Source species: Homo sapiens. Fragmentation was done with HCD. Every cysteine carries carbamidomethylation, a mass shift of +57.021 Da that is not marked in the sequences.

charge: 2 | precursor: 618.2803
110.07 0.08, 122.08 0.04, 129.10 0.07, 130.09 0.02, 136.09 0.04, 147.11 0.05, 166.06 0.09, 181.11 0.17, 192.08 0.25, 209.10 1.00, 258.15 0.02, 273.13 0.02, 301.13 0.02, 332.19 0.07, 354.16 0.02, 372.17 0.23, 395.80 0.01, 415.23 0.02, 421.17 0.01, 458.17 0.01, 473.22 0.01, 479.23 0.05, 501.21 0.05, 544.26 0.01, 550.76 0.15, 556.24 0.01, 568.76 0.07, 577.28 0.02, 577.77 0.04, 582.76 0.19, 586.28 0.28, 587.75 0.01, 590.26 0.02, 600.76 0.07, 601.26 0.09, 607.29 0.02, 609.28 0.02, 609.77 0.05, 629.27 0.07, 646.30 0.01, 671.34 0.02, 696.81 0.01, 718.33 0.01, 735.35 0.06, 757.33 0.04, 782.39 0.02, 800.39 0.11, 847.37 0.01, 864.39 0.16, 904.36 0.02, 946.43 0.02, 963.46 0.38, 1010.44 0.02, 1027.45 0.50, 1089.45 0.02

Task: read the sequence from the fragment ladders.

At charge 2+, a precursor m/z of 618.2803 gives a neutral mass of 1234.546 Da.

From a start of water plus a proton (19.018), the y ions read from the C-terminal end:
y1 147.11: +128.09 = K
y3 332.19: +185.08 = a mass that would fit A + N, or G + Q
y4 479.23: +147.04 = M(+15.99)
y5 607.29: +128.06 = Q
y6 735.35: +128.06 = Q
y7 864.39: +129.04 = E
y8 1027.45: +163.06 = Y
Between the last y ion and the whole peptide (MH+): 208.10 = a mass that would fit A + H

The b ions, taken from the N-terminus, build up from a proton (1.007):
b2 209.10: +208.09 = a mass that would fit A + H
b3 372.17: +163.07 = Y
b4 501.21: +129.04 = E
b5 629.27: +128.06 = Q
b6 757.33: +128.06 = Q
b7 904.36: +147.03 = M(+15.99)
b9 1089.45: +185.09 = a mass that would fit A + N, or G + Q
Subtract the last b ion from the whole peptide (MH+, less water): 128.09 = K

These steps get as far as [208.09 Da]YEQQM[Oxidation][185.09 Da]K, leaving the gaps open.

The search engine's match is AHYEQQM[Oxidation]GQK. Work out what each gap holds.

Gap 208.09 -> AH (208.096)
Gap 185.09 -> GQ (185.080)
The whole peptide comes to 1234.540 Da, against 1234.546 measured.

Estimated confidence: 99%
Fragment matches: y1 at 147.11; y3 at 332.19; y4 at 479.23; y5 at 607.29; y6 at 735.35; y7 at 864.39; y8 at 1027.45; y9^2 at 582.76; b2 at 209.10; b3 at 372.17; b4 at 501.21; b5 at 629.27; b6 at 757.33; b7 at 904.36; b9 at 1089.45; y1-H2O at 129.10; y1-NH3 at 130.09; y2-NH3 at 258.15; y4-CH4SO at 415.23; y5-NH3 at 590.26; y6-CH4SO at 671.34; y6-NH3 at 718.33; y7-CH4SO at 800.39; y7-NH3 at 847.37; y8-CH4SO at 963.46; y9-CH4SO^2 at 550.76; b3-H2O at 354.16; a2 at 181.11; a4 at 473.22; prec-CH4SO^2 at 586.28; prec-H2O^2 at 609.28; prec-NH3^2 at 609.77; int. HY-CO at 273.13; int. HY at 301.13; int. YEQ at 421.17; imm. H at 110.07